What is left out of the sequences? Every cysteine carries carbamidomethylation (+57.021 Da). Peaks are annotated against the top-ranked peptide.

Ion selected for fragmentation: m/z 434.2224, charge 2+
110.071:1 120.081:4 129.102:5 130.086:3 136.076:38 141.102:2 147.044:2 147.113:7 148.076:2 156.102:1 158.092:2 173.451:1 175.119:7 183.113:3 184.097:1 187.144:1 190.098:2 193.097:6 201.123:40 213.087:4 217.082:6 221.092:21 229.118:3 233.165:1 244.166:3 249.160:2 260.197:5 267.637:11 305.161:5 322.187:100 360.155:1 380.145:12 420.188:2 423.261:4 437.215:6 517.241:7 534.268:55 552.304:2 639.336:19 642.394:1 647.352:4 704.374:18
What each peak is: 175.119 (y1 +R) | 322.187 (y2 +F) | 437.215 (y3 +D) | 534.268 (y4 +P) | 267.637 (y4^2) | 647.352 (y5 +I) | 704.374 (y6 +G) | 221.092 (b2 +YG) | 158.092 (y1-NH3) | 305.161 (y2-NH3) | 420.188 (y3-NH3) | 517.241 (y4-NH3) | 193.097 (a2) | 213.087 (int PD) | 360.155 (int PDF) | 120.081 (imm(F)) | 136.076 (imm(Y))
Proposed sequence: YGIPDFR
Posterior probability: 99%
Modified residues: none
Theoretical neutral mass: 866.4287 Da
Error: +1.8 ppm
Explained intensity: 69%
Residues the ladder does not order: none

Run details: The study covers Sulfurospirillum multivorans and Sulfurospirillum cavolei NBRC 109482. Cells lysed by bead mill; crude extract run briefly into SDS gel, band excised, reduced, alkylated, trypsin digested, ZipTip desalted; nano-LC C18 90 min gradient, Orbitrap Fusion DDA with HCD. Experimental condition: material: cells; extract: crude extract, short SDS gel cleanup. The peptides result from digestion with trypsin. Note that the data were acquired on Orbitrap Fusion with HCD fragmentation.